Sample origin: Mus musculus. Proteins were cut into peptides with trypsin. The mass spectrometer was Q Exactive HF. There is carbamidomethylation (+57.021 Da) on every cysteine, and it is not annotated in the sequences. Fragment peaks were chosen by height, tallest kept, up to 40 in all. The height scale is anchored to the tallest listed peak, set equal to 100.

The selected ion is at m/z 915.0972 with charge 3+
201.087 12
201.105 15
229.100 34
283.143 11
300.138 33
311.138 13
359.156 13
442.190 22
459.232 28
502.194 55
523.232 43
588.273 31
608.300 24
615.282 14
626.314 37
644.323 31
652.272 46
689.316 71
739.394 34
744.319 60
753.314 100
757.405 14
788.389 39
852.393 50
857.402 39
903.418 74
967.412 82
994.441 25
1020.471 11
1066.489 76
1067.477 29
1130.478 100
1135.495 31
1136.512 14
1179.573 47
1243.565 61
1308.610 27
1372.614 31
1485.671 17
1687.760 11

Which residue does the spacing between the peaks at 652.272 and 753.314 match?
Measured gap 101.042 versus residue mass 101.048: a match to threonine (T).

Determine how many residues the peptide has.
The peptide is 25 residues long.

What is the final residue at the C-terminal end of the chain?
Residue: arginine (R).

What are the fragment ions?
523.232: y4, 652.272: y5 +E, 753.314: y6 +T, 852.393: y7 +V, 967.412: y8 +D, 1130.478: y9 +Y, 1243.565: y10 +L, 1372.614: y11 +E, 1485.671: y12 +L, 1687.760: y14 +SD, 359.156: b4, 644.323: b7 +TLA, 757.405: b8 +L, 459.232: y4-CH4SO, 588.273: y5-CH4SO, 788.389: y7-CH4SO, 903.418: y8-CH4SO, 1179.573: y10-CH4SO, 1308.610: y11-CH4SO, 442.190: b5-H2O, 626.314: b7-H2O, 739.394: b8-H2O, 201.087: internal AE, 201.105: internal PM-CO, 229.100: internal PM, 300.138: internal PMA, 502.194: internal PMASD, 615.282: internal PMASDL

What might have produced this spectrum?
1. GAETTLALPMASDLELYDVTENSM[+15.9949]R (99%)

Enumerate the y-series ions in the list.
y4, y5, y6, y7, y8, y9, y10, y11, y12 and y14.

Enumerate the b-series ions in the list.
b4, b7 and b8.

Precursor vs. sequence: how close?
-1.1 ppm, based on a calculated m/z of 915.0982.

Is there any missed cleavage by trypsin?
It has none.